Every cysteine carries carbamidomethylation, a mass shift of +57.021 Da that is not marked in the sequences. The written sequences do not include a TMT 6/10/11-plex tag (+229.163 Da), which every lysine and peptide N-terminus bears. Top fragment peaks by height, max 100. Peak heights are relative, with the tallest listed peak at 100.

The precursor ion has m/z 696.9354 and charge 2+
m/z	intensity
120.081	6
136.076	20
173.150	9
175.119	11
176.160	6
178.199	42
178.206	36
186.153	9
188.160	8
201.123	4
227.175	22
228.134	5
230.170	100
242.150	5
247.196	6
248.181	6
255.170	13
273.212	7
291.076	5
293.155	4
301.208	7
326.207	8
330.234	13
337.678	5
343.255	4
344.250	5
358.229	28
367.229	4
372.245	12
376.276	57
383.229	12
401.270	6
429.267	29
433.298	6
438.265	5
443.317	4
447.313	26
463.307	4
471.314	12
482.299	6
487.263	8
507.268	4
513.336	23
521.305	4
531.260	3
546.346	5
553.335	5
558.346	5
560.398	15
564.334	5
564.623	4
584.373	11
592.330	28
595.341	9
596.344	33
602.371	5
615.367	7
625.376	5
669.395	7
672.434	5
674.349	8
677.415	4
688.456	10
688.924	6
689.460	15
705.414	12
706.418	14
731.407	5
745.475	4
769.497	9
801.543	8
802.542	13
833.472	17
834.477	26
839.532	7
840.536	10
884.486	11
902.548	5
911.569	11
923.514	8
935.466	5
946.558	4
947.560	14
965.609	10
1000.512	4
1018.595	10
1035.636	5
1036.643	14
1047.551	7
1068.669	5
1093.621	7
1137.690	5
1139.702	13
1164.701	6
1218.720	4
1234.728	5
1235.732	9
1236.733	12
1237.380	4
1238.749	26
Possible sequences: {"QAYIQLAK": "99%"}
PTMs: only the fixed ones; Cleavages seen: 7 of 7; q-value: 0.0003; Source protein: Transcription factor A, mitochondrial (Tfam, P40630); Position in protein: 197-204; Species: Mus musculus; Measured neutral mass: 1391.856 Da
Peak identities: {"imm. Y": 136.076, "intact tag": 230.170, "a1": 330.234, "b1": 358.229, "y1": 376.276, "y5++": 401.270, "b2": 429.267, "y2": 447.313, "y3": 560.398, "a3": 564.334, "b3": 592.330, "a4": 677.415, "y4": 688.456, "b4": 705.414, "y5": 801.543, "b5": 833.472, "b6": 946.558, "y7": 1035.636}

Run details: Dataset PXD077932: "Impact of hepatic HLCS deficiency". The sample analysed here came from Mus musculus. The sample: run type: fraction series; material: liver; genotype: Hlcs floxed; time: 24 h fasted; tmt mix: eGFP-injected control and iCre-injected Hlcs liver knockout; fraction: 10. Proteolytic enzyme: trypsin. Spectra were recorded on Orbitrap Fusion Lumos using HCD fragmentation.